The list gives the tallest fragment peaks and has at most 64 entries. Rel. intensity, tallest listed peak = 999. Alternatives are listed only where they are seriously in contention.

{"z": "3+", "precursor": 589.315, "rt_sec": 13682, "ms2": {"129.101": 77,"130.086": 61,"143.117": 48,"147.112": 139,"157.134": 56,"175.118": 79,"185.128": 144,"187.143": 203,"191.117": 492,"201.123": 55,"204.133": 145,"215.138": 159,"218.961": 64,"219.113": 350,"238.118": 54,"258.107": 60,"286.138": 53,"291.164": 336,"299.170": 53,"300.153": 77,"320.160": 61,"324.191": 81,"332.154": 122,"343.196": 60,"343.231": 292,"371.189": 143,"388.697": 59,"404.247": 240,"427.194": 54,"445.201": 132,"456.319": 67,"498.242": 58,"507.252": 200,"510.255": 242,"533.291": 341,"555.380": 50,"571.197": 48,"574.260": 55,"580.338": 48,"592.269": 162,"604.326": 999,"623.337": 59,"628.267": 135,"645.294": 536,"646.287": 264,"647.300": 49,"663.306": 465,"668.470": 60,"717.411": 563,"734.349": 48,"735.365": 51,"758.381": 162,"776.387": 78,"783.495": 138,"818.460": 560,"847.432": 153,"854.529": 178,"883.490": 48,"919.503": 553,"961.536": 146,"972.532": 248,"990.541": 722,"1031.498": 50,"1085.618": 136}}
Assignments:
ion	m/z
y1	147.112
y2	204.133
y3	291.164
y4	404.247
y5	533.291
y6	604.326
y7	717.411
y8	818.460
y9	919.503
y10	990.541
b2	219.113
b3	320.160
b6	592.269
b7	663.306
b8	776.387
b9	847.432
y1-18	129.101
y1-17	130.086
y10-18	972.532
y11-18	1085.618
b6-18	574.260
b7-18	645.294
b7-17	646.287
b8-18	758.381
b11-18	1031.498
a2	191.117
int(AI-28)	157.134
int(AI)	185.128
int(TL-28)	187.143
int(LS)	201.123
int(TL)	215.138
int(NAI)	299.170
Best candidate: FATGTNAIATTLAELSGK
Confidence in the match: very high
Modifications: none
Calculated mass: 1764.9258 Da
Intensity explained: 74%
Bonds covered: 14 of 17
Precursor neutral mass: 1764.923 Da

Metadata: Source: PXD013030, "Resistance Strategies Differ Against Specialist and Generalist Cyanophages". Recorded for this sample: organism: Synechococcus; treatment: cyanophage infection. Cleaved with trypsin. Acquisition: HCD on Q Exactive.